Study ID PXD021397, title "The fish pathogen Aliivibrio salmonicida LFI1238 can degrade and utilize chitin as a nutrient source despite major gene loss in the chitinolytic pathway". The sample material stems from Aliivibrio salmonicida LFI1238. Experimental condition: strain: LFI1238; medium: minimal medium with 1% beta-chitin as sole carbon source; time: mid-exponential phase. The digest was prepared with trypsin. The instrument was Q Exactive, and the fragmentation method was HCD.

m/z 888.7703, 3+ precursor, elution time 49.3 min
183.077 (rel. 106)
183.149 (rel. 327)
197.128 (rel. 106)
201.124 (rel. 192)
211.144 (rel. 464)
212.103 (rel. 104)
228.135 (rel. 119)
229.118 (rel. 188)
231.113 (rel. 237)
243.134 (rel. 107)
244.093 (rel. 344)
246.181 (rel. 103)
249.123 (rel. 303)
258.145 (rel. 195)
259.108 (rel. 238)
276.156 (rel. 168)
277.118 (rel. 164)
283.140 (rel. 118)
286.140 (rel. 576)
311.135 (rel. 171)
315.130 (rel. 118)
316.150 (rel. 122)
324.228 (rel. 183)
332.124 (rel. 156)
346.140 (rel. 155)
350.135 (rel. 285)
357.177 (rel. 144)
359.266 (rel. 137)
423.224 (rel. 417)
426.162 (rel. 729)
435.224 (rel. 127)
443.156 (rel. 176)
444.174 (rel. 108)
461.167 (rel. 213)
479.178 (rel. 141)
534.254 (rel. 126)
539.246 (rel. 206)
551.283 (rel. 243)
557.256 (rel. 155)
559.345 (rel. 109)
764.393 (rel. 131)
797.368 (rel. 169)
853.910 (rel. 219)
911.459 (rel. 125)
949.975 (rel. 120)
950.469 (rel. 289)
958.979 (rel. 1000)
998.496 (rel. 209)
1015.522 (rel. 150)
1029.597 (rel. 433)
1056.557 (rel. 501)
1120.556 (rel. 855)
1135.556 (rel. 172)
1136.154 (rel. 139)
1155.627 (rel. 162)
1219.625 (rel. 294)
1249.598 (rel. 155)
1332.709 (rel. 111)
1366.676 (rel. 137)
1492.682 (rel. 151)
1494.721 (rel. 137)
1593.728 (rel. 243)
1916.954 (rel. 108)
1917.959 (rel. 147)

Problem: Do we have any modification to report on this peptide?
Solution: Nope.

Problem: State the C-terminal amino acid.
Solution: K (lysine).

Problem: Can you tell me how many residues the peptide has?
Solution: 23 residues long.

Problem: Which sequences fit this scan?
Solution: GVEFSDIPLLTNENHSFNVQFEK
Certainty: 99%

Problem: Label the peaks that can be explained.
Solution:
  258.145 a3
  276.156 y2
  286.140 b3
  316.150 internal-SDI
  324.228 internal-IPL
  332.124 internal-FSD-H2O
  350.135 internal-FSD
  423.224 y3
  479.178 internal-EFSD
  534.254 y4-NH3
  551.283 y4
  764.393 y6
  797.368 y13^2+
  853.910 y14^2+
  911.459 y7
  949.975 y16-H2O^2+
  950.469 y16-NH3^2+
  958.979 y16^2+
  998.496 y8
  1015.522 y17^2+
  1135.556 y9
  1249.598 y10
  1492.682 y12
  1593.728 y13
  1916.954 y16
  1917.959 y16 isotope
Further peaks fit a co-eluting peptide: EAGADLVGM(ox)EDLAELVK [z=2] - y2 246.181, y3 359.266, b5 444.174, b6 557.256, y5 559.345, y10 1120.556, y11 1219.625, y12 1332.709